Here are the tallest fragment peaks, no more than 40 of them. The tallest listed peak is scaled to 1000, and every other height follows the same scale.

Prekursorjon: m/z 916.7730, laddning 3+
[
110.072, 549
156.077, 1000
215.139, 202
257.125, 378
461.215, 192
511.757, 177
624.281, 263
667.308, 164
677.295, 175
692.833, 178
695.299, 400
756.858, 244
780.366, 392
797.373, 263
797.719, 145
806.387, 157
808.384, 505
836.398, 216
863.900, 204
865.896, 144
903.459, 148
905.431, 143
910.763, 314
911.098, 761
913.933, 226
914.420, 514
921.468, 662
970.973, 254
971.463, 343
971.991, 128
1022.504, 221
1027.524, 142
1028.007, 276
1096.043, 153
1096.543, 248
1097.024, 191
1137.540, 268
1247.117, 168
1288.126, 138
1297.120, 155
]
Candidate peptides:
1. ELDEAHILPHGGDQVN[+0.9840]NKGVYGFTH [99%]
Monoisotopic mass: 2747.2940 Da | Bond coverage: 16 of 24 | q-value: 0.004 | Protein: Glutamate decarboxylase (CPZ25_017700, A0A4P9CDW7) | Residues: 448-472 | Precursor neutral mass: 2747.297 Da | Order not fixed by the main ion series: E1-D3, E4-A5, G11-D13, N17-K18, G19-V20, G22-F23
Explained peaks:
m/z 156.08: y1+
m/z 257.13: y2+
m/z 461.22: y4+
m/z 624.28: y5+
m/z 780.37: y7+
m/z 1022.50: y9+
m/z 511.76: y9++
m/z 1137.54: y10+
m/z 797.37: y15++
m/z 865.90: y16++
m/z 914.42: y17++
m/z 970.97: y18++
m/z 1027.52: y19++
m/z 1096.04: y20++
m/z 797.72: y22+++
m/z 695.30: b6+
m/z 808.38: b7+
m/z 921.47: b8+
m/z 692.83: b13++
m/z 756.86: b14++
m/z 806.39: b15++
m/z 863.90: b16++
m/z 1297.12: b24++
m/z 905.43: y17-H2O++
m/z 677.30: b6-H2O+
m/z 903.46: b8-H2O+
m/z 1288.13: b24-H2O++
m/z 215.14: a2+
m/z 667.31: a6+
m/z 910.76: prec-H2O+++
m/z 911.10: prec-NH3+++
m/z 110.07: imm(H)
m/z 1096.54: y20++ 13C

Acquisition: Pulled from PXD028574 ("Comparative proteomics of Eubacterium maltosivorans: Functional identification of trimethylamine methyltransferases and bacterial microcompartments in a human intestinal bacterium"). Biological source: Eubacterium maltosivorans. Recorded for this sample: material: cells; medium: basal medium with 2.5 g/L peptone and 2.5 g/L yeast extract; treatment: betaine; dose: 20 mM; time: late exponential phase. Digestion protease: trypsin. The peptide ions were fragmented by HCD; the mass spectrometer was Orbitrap Exploris 480.